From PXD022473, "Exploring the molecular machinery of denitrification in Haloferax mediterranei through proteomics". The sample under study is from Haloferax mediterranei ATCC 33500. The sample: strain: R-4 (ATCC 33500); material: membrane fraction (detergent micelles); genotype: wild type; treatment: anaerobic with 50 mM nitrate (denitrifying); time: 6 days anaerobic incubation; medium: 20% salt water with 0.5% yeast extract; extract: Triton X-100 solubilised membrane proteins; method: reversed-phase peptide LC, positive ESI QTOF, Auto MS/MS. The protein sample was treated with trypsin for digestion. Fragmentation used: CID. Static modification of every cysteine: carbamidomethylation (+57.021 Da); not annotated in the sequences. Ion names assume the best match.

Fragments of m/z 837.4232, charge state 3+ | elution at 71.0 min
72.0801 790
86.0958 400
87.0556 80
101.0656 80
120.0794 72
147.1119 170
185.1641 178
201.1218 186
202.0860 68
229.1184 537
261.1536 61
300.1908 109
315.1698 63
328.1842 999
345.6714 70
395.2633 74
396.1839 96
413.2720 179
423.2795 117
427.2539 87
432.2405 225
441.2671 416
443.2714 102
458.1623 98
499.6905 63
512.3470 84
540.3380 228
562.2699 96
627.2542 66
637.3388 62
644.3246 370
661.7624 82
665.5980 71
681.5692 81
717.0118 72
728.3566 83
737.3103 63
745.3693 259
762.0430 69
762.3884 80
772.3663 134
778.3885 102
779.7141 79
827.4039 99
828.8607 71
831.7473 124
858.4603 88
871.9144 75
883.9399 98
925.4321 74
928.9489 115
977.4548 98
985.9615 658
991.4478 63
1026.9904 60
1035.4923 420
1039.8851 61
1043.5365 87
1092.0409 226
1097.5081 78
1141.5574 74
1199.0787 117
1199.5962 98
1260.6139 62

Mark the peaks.
y(1) +K 147.1119
y(4) +GVE 432.2405
y(6) +PD 644.3246
y(7) +T 745.3693
y(8) +L 858.4603
y(10) +GQ 1043.5365
y(14)^2 772.3663
y(17)^2 +AGA 871.9144
y(18)^2 +N 928.9489
y(19)^2 +N 985.9615
y(20)^2 +V 1035.4923
y(21)^2 +L 1092.0409
y(22)^2 +V 1141.5574
y(23)^2 +D 1199.0787
b(2) +LD 229.1184
b(3) +V 328.1842
b(4) +L 441.2671
b(5) +V 540.3380
y(7)-NH3 728.3566
y(16)-H2O^2 827.4039
y(19)-NH3^2 977.4548
y(20)-NH3^2 1026.9904
a(2) 201.1218
a(3) 300.1908
a(4) 413.2720
p-NH3^3 831.7473
internal DVLV 427.2539
imm(V) 72.0801
imm(L/I) 86.0958
imm(N) 87.0556
imm(F) 120.0794

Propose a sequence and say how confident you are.
- LDVLVNNAGAHFSEGQLTPDGVEK, probability 99%

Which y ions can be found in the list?
y1, y4, y6, y7, y8, y10, y14, y17, y18, y19, y20, y21, y22 and y23.

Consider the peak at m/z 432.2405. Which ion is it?
Peak m/z 432.2405 -> y(4): the last 4 residues (GVEK), charge 1+.